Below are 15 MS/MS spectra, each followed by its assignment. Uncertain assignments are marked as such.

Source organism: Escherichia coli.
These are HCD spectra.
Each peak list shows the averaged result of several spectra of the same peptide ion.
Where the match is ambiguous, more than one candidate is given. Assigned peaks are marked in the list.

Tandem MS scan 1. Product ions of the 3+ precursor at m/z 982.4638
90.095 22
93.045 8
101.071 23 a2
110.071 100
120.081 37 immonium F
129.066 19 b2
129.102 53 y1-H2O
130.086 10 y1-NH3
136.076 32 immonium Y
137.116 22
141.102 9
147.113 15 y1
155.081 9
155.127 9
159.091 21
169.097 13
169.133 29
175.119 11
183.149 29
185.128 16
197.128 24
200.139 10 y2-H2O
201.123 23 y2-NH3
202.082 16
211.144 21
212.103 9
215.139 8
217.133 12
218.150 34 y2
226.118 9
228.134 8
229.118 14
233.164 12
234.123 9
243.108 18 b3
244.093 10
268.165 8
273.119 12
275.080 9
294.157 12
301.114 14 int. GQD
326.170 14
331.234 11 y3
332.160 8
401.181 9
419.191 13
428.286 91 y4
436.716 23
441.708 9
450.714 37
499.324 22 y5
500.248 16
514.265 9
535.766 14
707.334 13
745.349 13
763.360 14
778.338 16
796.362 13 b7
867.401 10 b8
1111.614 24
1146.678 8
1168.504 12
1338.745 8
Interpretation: GANFDKYAGQDIVSN[+15.9949]ASCTTNC[+57.0215]LAPLAK 90%
Modifications: oxidation on N15 and carbamidomethylation on C22; Bond coverage: 9 of 27; Protein match: Glyceraldehyde-3-phosphate dehydrogenase A (gapA, P0A9B2)

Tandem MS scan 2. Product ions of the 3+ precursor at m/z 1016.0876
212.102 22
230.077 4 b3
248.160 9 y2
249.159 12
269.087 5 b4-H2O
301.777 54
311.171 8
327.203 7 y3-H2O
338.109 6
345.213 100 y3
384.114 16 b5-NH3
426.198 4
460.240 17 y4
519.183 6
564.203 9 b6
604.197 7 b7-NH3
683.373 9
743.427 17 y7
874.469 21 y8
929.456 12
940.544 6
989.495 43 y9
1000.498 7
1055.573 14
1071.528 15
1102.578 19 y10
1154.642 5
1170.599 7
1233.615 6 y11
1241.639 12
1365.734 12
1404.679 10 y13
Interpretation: GGDGNYGY[+79.9663]NAATEEYGNMIDMGILDPTK 35%; alternatively GGDGNYGYNAATEEY[+79.9663]GNMIDMGILDPTK 30%; alternatively GGDGNYGYNAAT[+79.9663]EEYGNMIDMGILDPTK 25%; alternatively none of these 10%
The peaks do not settle the modification site.
Protein match: Chaperonin GroEL (groEL, P0A6F5)

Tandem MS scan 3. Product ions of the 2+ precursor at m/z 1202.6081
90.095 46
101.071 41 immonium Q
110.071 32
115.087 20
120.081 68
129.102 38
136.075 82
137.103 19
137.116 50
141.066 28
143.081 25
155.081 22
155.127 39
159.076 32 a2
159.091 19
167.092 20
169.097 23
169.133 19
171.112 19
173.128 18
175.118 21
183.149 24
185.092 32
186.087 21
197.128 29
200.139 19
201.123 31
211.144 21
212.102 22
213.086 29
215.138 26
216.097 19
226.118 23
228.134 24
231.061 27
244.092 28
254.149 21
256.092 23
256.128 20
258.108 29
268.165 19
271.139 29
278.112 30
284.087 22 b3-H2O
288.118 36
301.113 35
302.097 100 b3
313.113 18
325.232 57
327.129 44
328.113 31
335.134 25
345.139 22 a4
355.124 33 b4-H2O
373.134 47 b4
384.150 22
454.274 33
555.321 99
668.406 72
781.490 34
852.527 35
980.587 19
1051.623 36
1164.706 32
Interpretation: AN[+0.9840]DAAGDGTTTATVLAQAIITEGLK[+0.9840] 55%; alternatively none of these 45%

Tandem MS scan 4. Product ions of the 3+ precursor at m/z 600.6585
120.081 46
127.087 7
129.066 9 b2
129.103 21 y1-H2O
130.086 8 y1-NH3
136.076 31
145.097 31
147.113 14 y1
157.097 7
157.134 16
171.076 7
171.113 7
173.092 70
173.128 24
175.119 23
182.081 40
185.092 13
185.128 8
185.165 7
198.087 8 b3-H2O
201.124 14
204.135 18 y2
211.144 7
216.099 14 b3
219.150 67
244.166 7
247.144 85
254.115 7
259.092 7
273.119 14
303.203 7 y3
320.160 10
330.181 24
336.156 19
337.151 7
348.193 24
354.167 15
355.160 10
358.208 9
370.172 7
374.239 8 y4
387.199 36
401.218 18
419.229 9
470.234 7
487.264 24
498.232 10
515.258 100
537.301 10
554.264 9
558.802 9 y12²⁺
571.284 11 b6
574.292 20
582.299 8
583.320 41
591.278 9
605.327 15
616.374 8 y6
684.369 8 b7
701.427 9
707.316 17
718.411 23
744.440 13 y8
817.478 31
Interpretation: GASQNIIPSSTGAAK[+43.0058]AVGK 90%
Modifications: carbamylation on K15; Bond coverage: 10 of 18; Protein match: Glyceraldehyde-3-phosphate dehydrogenase A (gapA, P0A9B2)

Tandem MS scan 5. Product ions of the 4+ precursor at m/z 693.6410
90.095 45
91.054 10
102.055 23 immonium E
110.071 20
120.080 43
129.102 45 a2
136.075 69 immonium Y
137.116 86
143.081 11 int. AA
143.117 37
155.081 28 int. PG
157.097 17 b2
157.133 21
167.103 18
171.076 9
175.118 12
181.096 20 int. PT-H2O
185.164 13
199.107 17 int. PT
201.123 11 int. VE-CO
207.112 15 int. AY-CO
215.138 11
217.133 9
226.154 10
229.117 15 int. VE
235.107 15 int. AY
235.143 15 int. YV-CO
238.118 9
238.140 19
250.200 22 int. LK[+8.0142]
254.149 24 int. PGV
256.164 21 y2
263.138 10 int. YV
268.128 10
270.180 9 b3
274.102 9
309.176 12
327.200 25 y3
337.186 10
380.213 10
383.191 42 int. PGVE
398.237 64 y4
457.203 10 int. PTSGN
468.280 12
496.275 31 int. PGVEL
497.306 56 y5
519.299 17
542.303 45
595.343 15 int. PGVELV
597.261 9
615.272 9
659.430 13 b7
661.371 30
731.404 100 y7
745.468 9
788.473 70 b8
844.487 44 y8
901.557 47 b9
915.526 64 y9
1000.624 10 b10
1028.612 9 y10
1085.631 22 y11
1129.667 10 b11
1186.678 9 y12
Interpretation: GVLK[+8.0142]PGVELVEPTSGNTGIALAYVAAAR[+10.0083] 99%
Modifications: a heavy SILAC label on K4 and a heavy SILAC label on R28; Bond coverage: 17 of 27; Protein match: Cysteine synthase A (cysK, P0ABK5)

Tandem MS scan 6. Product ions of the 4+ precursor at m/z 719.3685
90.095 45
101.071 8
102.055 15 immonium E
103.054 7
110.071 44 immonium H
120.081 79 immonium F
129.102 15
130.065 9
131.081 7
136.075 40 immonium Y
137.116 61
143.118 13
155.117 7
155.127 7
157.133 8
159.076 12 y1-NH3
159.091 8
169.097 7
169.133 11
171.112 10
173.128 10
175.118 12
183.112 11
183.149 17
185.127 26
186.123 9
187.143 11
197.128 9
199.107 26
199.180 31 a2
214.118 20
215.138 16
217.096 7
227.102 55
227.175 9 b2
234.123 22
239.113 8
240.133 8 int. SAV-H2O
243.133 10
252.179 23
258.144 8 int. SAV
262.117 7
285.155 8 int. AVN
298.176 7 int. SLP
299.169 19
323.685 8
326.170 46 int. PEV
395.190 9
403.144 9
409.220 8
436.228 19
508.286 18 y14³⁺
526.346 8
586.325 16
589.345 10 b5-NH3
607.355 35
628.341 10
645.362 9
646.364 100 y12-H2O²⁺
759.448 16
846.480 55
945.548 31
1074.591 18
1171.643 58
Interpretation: LIK[+0.9840]YSDN[+0.9840]GSTLSAVNFPEVSLPLHGGR[+0.9840] 35%; alternatively LIK[+0.9840]YSDN[+0.9840]GSTLSAVN[+0.9840]FPEVSLPLHGGR 15%; alternatively LIK[+0.9840]YSDNGSTLSAVN[+0.9840]FPEVSLPLHGGR[+0.9840] 10%; alternatively PEIIAAIAEAREHGDLKENAEYHAAR 5%; alternatively none of these 35%

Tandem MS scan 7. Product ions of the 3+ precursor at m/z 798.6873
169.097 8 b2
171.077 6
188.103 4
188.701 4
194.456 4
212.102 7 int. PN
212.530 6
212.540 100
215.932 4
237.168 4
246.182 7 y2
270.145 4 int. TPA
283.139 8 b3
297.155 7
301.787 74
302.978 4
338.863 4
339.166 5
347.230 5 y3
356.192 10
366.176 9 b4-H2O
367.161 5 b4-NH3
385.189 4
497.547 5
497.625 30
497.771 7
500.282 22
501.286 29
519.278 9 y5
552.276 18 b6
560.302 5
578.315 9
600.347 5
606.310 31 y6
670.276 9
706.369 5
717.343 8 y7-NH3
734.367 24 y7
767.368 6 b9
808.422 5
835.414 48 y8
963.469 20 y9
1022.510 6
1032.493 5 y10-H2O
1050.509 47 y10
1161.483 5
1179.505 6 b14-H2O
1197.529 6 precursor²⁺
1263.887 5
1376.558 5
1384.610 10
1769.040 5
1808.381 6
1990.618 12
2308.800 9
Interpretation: APNTPASGANGDGSM[+15.9949]SQTQSGS[+27.9949]TVK 90%; alternatively APNTPASGANGDGSM[+15.9949]SQTQS[+27.9949]GSTVK 5%
The peaks do not settle the modification site.
Modifications: oxidation on M15 and formylation on S22; Bond coverage: 12 of 24

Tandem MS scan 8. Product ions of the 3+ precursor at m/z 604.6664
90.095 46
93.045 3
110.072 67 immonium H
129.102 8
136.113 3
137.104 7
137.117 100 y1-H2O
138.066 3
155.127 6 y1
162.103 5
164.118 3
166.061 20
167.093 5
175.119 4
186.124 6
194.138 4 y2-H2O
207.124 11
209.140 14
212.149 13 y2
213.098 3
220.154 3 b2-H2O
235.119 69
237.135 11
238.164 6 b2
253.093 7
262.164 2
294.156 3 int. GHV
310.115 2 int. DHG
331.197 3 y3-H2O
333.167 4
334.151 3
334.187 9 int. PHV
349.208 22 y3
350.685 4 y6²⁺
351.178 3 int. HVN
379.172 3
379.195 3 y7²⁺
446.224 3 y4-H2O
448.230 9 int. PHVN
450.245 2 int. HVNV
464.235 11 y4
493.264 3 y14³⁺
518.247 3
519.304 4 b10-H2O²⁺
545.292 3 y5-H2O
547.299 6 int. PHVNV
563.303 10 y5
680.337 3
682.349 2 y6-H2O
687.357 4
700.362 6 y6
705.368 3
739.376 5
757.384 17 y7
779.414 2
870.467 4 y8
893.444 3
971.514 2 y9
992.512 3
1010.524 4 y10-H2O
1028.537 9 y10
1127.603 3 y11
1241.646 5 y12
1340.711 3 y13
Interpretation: TK[+8.0142]PHVNVGTIGHVDHGK[+8.0142] 99%
Modifications: a heavy SILAC label on K2 and a heavy SILAC label on K17; Bond coverage: 15 of 16

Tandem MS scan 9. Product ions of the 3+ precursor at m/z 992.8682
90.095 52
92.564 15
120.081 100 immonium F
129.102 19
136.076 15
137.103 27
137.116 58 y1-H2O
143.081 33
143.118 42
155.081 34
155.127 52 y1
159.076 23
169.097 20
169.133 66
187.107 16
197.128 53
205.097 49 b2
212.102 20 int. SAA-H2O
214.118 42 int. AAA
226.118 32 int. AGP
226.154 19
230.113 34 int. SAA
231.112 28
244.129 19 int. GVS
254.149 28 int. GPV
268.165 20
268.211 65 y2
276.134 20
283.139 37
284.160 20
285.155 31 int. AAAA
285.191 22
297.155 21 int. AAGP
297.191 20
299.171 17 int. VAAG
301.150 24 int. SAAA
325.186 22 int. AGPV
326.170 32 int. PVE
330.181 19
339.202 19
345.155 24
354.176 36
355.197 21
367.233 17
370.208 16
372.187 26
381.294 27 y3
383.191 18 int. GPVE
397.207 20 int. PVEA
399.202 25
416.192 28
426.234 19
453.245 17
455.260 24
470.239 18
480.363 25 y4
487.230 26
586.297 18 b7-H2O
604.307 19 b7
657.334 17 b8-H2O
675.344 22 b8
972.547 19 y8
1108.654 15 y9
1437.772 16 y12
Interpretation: FGVSAAAAVAVAAGPVEAAEEK[+8.0142]TEFDVILK[+8.0142] 90%
Modifications: a heavy SILAC label on K22 and a heavy SILAC label on K30; Bond coverage: 10 of 29; Protein match: Large ribosomal subunit protein bL12 (rplL, P0A7K2)

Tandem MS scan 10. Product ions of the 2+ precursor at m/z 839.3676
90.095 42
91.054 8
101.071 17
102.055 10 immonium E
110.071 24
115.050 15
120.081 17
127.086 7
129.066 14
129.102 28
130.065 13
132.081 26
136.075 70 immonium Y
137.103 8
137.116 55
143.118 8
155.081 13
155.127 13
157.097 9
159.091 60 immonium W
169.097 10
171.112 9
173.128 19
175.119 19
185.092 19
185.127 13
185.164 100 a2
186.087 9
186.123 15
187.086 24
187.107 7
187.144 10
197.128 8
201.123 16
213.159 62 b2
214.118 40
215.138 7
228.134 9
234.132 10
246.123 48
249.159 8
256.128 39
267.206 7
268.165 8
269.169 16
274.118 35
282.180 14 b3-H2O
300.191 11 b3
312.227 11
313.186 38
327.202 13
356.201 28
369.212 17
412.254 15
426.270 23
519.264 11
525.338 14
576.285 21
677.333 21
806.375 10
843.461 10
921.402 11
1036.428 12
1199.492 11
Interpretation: LVSWYDNETGYSN[+0.9840]K[+0.9840] 40%; alternatively LVSWYDN[+0.9840]ETGYSNK[+0.9840] 20%; alternatively none of these 40%
The peaks do not settle the modification site.

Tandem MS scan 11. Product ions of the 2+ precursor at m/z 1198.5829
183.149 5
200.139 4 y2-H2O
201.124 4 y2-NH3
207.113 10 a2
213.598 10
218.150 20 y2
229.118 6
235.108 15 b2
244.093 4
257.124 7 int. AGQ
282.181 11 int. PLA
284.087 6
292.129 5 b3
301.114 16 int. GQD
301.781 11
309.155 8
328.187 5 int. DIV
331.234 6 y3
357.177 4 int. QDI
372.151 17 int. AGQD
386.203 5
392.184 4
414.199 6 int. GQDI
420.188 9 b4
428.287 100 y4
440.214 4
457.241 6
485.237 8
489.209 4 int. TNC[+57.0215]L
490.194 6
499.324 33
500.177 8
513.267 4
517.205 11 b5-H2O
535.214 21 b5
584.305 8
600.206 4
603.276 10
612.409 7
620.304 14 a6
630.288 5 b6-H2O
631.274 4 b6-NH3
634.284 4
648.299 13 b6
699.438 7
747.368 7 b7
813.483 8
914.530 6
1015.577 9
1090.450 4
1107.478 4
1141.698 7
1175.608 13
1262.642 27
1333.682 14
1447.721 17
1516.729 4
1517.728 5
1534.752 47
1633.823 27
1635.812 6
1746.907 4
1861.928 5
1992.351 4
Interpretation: YAGQDIVSNASC[+57.0215]TTNC[+57.0215]LA[+42.0470]PLAK 90%
Modifications: carbamidomethylation on C12, carbamidomethylation on C16 and trimethylation on A18; Bond coverage: 9 of 21; Protein match: Glyceraldehyde-3-phosphate dehydrogenase A (gapA, P0A9B2)

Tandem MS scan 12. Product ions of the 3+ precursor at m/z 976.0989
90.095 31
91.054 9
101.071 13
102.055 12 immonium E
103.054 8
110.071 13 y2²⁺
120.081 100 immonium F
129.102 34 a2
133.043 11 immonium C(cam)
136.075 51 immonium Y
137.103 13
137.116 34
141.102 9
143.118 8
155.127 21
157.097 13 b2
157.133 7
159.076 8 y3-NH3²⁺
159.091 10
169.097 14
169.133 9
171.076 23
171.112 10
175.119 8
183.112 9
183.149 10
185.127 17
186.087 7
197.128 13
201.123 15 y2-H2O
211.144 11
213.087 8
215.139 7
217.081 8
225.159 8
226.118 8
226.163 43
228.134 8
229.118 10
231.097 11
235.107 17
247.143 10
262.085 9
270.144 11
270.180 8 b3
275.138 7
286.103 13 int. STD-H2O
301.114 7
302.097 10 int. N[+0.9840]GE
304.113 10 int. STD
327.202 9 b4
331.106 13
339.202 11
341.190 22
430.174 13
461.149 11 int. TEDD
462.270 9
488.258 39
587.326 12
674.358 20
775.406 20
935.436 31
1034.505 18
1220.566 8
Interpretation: GVLGYTEDDVVSTDFN[+0.9840]GEVC[+57.0215]TSVFDAK[+0.9840] 60%; alternatively none of these 40%

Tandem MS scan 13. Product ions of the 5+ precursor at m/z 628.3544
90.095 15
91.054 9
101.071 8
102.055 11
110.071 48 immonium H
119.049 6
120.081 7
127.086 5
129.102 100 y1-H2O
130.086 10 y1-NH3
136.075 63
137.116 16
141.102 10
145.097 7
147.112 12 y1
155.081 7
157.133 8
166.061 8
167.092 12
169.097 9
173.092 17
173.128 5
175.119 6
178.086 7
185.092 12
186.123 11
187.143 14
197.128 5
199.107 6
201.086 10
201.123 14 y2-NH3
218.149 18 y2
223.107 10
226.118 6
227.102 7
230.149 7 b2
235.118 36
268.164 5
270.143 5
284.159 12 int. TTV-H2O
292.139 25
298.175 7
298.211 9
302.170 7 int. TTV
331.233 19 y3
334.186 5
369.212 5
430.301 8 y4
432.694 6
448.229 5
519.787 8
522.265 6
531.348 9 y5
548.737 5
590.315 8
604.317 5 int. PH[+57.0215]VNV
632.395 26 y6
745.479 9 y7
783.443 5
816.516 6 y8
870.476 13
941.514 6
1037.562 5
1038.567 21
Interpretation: TKPH[+57.0215]VNVGTIGHVDHGKTTLTAAITTVLAK 20%; alternatively TKPHVNVGTIGH[+57.0215]VDHGKTTLTAAITTVLAK 20%; alternatively TKPHVNVGTIGHVDH[+57.0215]GKTTLTAAITTVLAK 20%; alternatively TKPHVNVGTIGHVDHGK[+57.0215]TTLTAAITTVLAK 15%; alternatively none of these 25%
The peaks do not settle the modification site.

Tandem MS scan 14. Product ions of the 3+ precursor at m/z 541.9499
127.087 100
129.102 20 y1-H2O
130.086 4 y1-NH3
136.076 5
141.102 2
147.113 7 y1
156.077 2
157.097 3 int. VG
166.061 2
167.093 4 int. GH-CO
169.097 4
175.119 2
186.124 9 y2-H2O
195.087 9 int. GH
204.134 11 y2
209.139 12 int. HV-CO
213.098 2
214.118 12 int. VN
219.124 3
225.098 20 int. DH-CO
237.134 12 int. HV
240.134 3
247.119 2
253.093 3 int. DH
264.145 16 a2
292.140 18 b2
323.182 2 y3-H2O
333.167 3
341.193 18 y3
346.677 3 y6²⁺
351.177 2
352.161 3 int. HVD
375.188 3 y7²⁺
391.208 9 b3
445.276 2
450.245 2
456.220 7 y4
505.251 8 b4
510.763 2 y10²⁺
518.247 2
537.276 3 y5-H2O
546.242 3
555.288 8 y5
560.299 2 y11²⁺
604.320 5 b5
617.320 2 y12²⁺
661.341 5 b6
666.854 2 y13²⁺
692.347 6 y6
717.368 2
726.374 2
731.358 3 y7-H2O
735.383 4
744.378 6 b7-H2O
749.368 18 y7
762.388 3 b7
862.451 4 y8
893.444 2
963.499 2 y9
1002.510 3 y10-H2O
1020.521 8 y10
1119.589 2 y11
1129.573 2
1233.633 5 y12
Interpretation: PH[+57.0215]VNVGTIGHVDHGK 50%; alternatively [+57.0215]-PHVNVGTIGHVDHGK 45%
The peaks do not settle the modification site.

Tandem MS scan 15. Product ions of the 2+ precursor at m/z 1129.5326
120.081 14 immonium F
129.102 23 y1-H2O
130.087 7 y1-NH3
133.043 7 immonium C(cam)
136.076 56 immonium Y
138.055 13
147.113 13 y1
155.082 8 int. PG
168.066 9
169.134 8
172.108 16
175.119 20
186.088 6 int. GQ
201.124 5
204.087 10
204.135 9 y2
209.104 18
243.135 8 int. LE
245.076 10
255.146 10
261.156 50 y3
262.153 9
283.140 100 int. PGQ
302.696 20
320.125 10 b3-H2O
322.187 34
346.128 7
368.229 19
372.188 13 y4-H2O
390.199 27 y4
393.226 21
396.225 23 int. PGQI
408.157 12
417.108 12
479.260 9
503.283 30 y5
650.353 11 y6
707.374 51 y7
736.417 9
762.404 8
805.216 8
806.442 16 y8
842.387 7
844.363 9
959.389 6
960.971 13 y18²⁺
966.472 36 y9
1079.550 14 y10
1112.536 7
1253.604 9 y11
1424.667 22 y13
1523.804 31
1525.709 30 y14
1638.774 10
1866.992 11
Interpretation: SSYPGQITGNM[+43.0058]IC[+57.0215]VGFLEGGK 99%
Modifications: carbamylation on M11 and carbamidomethylation on C13; Bond coverage: 14 of 20